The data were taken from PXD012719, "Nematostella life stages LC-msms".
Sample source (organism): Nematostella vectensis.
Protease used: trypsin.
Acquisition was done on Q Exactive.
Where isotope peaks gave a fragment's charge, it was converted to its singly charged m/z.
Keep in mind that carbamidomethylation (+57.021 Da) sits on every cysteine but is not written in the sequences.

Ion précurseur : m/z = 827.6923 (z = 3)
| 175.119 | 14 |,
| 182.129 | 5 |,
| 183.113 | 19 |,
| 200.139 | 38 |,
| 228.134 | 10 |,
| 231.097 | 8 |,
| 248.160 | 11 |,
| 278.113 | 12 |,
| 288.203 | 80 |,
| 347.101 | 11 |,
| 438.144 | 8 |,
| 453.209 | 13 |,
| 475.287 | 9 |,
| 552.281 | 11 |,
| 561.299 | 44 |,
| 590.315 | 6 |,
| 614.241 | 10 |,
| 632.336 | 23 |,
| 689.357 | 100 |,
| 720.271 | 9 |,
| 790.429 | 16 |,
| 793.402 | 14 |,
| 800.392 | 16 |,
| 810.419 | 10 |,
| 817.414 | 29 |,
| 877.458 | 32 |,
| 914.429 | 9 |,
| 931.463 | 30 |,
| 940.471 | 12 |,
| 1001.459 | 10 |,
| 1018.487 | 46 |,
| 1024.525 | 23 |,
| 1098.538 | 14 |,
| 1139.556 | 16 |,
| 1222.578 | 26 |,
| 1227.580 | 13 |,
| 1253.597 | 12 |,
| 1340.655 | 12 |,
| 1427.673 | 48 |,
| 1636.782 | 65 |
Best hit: YNCEGLYTEEGFSNQGAGTDLR
Assignment confidence: 0.99
Alternatives: n/a
Elemental formula: C104H153N29O40S | Monoisotopic mass: 2480.0550 Da | Error: +0.0 ppm | Share of listed intensity explained: 53% | Source protein: NADH-ubiquinone oxidoreductase 75 kDa subunit, mitochondrial (NEMVEDRAFT_v1g226219, A7RI03) | Location: 369-390 | Neutral mass: 2480.055 Da | Order not fixed by the main ion series: Y1-N2, E4-E10, G11-F12, G18-D20
Identified fragments: y1 = 175.119, y2 = 288.203, y5 = 561.299, y6 = 632.336, y7 = 689.357, y8 = 817.414, y9 = 931.463, y10 = 1018.487, y12 = 1222.578, b2 = 278.113, b3 = 438.144, y8-NH3 = 800.392, y9-NH3 = 914.429, y10-NH3 = 1001.459, b6-NH3 = 720.271, internal-TE = 231.097, internal-CEG = 347.101